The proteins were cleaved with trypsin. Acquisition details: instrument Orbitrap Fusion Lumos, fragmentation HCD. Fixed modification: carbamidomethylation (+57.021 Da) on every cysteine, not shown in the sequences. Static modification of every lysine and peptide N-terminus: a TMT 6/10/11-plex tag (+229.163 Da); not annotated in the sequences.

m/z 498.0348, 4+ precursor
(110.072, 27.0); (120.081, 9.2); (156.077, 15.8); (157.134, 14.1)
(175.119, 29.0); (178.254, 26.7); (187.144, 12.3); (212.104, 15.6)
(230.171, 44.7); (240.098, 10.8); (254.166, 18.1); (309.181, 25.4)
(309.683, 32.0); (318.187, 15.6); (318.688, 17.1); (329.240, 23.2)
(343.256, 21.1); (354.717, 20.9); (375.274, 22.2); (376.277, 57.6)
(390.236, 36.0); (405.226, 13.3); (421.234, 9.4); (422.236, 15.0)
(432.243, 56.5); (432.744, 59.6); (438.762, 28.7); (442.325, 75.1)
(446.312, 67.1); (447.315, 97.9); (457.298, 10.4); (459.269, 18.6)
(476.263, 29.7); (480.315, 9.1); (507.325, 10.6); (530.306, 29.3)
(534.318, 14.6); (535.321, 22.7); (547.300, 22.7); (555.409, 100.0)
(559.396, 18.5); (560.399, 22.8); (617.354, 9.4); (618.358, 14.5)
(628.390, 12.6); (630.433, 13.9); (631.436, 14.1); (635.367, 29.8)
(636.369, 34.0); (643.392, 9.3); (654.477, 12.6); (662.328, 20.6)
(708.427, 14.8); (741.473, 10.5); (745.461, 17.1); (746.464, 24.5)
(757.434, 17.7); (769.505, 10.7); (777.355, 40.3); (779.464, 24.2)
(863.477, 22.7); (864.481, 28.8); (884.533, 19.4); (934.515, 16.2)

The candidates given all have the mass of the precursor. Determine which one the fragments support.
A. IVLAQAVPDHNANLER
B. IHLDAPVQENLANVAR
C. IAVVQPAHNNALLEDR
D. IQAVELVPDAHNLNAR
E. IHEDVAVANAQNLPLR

Select B (IHLDAPVQENLANVAR).

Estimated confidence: very strong
Assigned peaks: cleaved tag at 230.171 | b5++ at 390.236 | y5 at 530.306 | y1 at 175.119 | b6++ at 438.762 | immonium H at 110.072 | b5 at 779.464 | b14-H2O++ at 863.477 | b1 at 343.256 | b4++ at 354.717 | y4 at 459.269 | y7 at 757.434 | b4 at 708.427 | y6 at 643.392 | b2 at 480.315